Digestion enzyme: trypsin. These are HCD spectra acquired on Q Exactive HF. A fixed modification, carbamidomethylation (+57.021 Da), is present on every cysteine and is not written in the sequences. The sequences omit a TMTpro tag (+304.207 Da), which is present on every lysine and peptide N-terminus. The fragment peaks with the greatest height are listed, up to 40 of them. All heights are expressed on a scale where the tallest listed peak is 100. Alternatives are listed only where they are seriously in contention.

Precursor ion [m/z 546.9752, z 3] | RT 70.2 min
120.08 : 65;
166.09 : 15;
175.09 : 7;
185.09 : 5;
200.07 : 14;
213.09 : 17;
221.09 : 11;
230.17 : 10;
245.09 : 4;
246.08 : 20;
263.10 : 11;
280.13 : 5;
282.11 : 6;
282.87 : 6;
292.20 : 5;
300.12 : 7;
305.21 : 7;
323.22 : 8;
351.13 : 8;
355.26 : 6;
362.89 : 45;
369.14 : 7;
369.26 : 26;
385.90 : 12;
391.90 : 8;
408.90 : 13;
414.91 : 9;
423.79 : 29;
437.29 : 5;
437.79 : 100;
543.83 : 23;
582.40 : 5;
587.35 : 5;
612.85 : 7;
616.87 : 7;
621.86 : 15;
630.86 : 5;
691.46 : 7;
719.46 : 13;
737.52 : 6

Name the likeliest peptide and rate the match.
KHPDSSVNF [near certain, 99%]

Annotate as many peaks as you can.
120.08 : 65 immonium F;
166.09 : 15 y1;
175.09 : 7 unassigned;
185.09 : 5 PD-CO internal;
200.07 : 14 unassigned;
213.09 : 17 PD internal;
221.09 : 11 unassigned;
230.17 : 10 unassigned;
245.09 : 4 unassigned;
246.08 : 20 unassigned;
263.10 : 11 y2-NH3;
280.13 : 5 y2;
282.11 : 6 PDS-H2O internal;
282.87 : 6 unassigned;
292.20 : 5 unassigned;
300.12 : 7 PDS internal;
305.21 : 7 whole tag;
323.22 : 8 unassigned;
351.13 : 8 unassigned;
355.26 : 6 unassigned;
362.89 : 45 unassigned;
369.14 : 7 unassigned;
369.26 : 26 b1++;
385.90 : 12 unassigned;
391.90 : 8 unassigned;
408.90 : 13 unassigned;
414.91 : 9 unassigned;
423.79 : 29 unassigned;
437.29 : 5 unassigned;
437.79 : 100 b2++;
543.83 : 23 b4++;
582.40 : 5 unassigned;
587.35 : 5 b5++;
612.85 : 7 unassigned;
616.87 : 7 unassigned;
621.86 : 15 b6-H2O++;
630.86 : 5 b6++;
691.46 : 7 unassigned;
719.46 : 13 unassigned;
737.52 : 6 b1

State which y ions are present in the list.
y1 and y2.